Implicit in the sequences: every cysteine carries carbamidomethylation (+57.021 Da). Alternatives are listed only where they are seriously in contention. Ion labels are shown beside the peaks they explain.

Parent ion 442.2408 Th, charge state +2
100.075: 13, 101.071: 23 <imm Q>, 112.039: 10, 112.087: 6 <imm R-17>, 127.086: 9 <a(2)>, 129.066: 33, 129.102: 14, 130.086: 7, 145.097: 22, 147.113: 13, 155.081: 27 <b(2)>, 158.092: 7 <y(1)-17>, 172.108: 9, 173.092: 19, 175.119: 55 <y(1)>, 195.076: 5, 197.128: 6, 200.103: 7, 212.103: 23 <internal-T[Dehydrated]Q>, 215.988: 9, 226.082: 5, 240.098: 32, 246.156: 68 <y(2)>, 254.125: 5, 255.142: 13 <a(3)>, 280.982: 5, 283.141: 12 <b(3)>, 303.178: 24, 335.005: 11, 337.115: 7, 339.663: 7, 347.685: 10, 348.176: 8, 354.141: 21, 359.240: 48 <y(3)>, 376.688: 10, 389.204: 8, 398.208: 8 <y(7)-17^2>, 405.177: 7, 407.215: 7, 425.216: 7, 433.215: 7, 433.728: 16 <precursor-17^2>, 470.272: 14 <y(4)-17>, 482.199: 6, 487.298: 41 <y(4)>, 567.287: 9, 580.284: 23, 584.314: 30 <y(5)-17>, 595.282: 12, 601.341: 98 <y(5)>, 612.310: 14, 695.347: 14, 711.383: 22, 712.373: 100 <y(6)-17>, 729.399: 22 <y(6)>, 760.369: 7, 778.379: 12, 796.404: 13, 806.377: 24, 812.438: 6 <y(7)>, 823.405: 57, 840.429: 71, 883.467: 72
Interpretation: AT[Dehydrated]QNQLAR, probability 90%
Elemental formula: C36H62N14O12
Precursor error: -0.1 ppm
Share of listed intensity explained: 47%
Bond coverage: 7 of 7
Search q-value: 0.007
Stretches of unproven order: none

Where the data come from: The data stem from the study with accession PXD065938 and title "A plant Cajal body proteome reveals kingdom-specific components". Biological source: Nicotiana benthamiana. Conditions of this sample: material: leaf nuclear fractions and isolated Cajal bodies; extract: fluorescence-activated sorted nuclei and particles, crosslink reversed; method: label-free, Orbitrap Exploris 480, top20 HCD; pooled peak list. The proteins were cleaved with trypsin. Charge deconvolution was applied to those fragments whose charge was readable.